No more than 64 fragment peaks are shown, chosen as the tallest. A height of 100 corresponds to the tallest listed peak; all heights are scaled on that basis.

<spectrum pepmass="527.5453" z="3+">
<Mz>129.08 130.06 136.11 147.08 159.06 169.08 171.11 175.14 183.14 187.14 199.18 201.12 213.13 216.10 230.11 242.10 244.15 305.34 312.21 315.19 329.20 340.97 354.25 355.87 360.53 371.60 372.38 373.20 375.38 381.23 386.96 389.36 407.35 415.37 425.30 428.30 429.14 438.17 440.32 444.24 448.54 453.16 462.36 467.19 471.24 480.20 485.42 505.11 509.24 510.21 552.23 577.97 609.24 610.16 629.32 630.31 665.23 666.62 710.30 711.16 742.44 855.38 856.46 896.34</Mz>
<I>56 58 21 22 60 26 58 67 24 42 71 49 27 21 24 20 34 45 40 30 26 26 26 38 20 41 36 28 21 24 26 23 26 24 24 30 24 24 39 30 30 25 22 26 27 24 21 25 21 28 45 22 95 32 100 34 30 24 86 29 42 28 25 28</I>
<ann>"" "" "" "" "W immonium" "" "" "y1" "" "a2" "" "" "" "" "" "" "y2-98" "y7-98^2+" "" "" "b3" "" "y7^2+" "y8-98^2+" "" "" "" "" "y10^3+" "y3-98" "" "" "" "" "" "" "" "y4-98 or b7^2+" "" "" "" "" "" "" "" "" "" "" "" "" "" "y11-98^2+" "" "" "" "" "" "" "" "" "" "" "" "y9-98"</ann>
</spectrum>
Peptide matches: {"VDNEEWTGGGGHS(+79.97)R": "firm, 99%"}
Theoretical neutral mass: 1579.6053 Da; Mass error: +5.6 ppm; Matched intensity: 21%; Cleavages seen: 4 of 13; Protein: Secretogranin-1 (Chgb, O35314); Residues: 117-130; Protein's organism: Rattus norvegicus; Neutral mass: 1579.614 Da

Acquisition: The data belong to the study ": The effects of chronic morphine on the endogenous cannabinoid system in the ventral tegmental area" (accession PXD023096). This one is from Rattus norvegicus. Sample conditions: strain: Sprague Dawley; material: ventral tegmental area tissue; extract: RIPA lysate, SDS-PAGE in-gel trypsin digest. Acquired on Orbitrap Fusion Lumos. MS2 resolution: low (0.5 m/z tolerance).